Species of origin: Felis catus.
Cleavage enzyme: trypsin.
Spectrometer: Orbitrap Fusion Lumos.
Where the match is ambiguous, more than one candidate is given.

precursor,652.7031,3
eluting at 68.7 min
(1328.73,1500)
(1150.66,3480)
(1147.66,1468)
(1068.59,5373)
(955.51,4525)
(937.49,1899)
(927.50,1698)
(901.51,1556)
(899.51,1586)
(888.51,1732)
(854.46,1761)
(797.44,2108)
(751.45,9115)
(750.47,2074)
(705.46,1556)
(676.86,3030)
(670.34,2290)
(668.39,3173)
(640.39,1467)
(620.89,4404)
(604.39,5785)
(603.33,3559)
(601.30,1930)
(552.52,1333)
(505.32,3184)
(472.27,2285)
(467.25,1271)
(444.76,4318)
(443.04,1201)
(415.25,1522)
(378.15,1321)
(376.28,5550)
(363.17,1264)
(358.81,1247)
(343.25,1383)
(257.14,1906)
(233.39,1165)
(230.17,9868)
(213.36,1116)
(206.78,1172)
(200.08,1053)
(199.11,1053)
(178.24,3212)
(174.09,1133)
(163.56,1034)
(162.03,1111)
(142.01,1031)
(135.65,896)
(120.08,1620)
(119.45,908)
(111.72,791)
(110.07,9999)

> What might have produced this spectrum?
[+229.1629]-GQGPVEGTIHFVQ[+0.9840]K[+229.1629], 99%

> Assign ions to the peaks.
y1 (376.28) | y2 (505.32) | y3 (604.39) | y4 (751.45) | y5 (888.51) | y5 2+ (444.76) | b2 (415.25) | b3 (472.27) | b5 (668.39) | b6 (797.44) | b7 (854.46) | b8 (955.51) | b9 (1068.59) | b10 2+ (603.33) | b11 2+ (676.86) | b8-H2O (937.49) | immonium H (110.07) | immonium F (120.08) | cleaved tag (230.17)

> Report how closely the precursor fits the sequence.
Referenced to the computed m/z of 652.7033, the error is -0.4 ppm.

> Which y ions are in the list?
y1, y2, y3, y4 and y5.